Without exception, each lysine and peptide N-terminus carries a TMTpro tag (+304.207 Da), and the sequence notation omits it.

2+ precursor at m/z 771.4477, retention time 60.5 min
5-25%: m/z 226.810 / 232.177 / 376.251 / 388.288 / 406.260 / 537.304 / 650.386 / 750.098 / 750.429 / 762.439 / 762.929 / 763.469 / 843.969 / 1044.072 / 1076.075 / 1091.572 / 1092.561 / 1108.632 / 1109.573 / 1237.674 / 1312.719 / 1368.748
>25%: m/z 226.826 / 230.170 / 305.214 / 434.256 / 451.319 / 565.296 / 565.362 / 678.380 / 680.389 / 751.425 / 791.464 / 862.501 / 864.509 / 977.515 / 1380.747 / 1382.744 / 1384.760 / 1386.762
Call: EMIIADNK
Conf.: 0.99
PTMs: only the fixed ones | Elemental formula: C55[13C]14H118N12[15N]4O20S | Mass error: +1.8 ppm | Matched intensity: 64% | Cleavages seen: 7 of 7 | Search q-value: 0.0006 | Measured neutral mass: 1540.881 Da
Annotated peaks: whole tag 305.214, a1 406.260, b1 434.256, y1 451.319, a2 537.304, b2 565.296, y2 565.362, a3 650.386, b3 678.380, y3 680.389, y4 751.425, precursor-H2O^2 762.439, precursor-NH3^2 762.929, a4 763.469, b4 791.464, b5 862.501, y5 864.509, b7 1091.572, y7 1108.632

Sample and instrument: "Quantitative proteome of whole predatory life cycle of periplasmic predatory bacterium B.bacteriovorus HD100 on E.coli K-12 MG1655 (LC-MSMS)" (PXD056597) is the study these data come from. Source organism: Bdellovibrio bacteriovorus HD100. The protein sample was treated with trypsin for digestion. Note that the instrument was Orbitrap Fusion Lumos.